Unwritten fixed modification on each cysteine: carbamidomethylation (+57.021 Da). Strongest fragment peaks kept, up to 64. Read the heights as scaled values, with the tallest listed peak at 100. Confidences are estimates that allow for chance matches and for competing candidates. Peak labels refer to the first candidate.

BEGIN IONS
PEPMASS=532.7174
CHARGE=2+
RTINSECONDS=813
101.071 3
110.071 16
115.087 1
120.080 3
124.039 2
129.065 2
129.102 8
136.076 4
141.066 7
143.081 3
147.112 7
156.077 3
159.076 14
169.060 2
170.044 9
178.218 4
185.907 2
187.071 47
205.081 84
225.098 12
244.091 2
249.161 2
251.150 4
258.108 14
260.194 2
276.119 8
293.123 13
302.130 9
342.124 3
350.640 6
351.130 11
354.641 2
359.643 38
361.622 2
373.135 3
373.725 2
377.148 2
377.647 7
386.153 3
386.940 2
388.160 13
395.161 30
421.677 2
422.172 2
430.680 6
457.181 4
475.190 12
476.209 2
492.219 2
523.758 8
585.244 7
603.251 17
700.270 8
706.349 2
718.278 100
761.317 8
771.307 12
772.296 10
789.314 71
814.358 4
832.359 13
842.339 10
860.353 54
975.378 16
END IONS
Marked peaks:
ion	m/z
y2	205.081
y3	276.119
b2	225.098
b3	388.160
b4	475.190
b5	603.251
b5^2+	302.130
b6	718.278
b6^2+	359.643
b7	789.314
b7^2+	395.161
b8	860.353
b8^2+	430.680
b9	975.378
y2-H2O	187.071
y3-H2O	258.108
b4-H2O	457.181
b5-H2O	585.244
b5-H2O^2+	293.123
b6-H2O	700.270
b6-H2O^2+	350.640
b6-NH3^2+	351.130
b7-H2O	771.307
b7-NH3	772.296
b7-H2O^2+	386.153
b8-H2O	842.339
b8-H2O^2+	421.677
a7	761.317
a8	832.359
internal-AA-CO	115.087
internal-AA	143.081
internal-QD	244.091
internal-DAAD	373.135
immonium Q	101.071
immonium H	110.071
immonium Y	136.076
b8-H2O^2+ M+1	422.172
Candidate sequences:
  HSYSQDAADA (0.99)
Calculated monoisotopic mass: 1063.4207 Da
Bonds covered: 8 of 9
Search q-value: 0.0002
Specificity: one end was not made by the enzyme

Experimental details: Recorded for this sample: run type: standard; material: synthetic tryptic peptide pool. Spectra from Orbitrap Fusion ETD, fragmentation method HCD. The sample consists of synthetic peptides.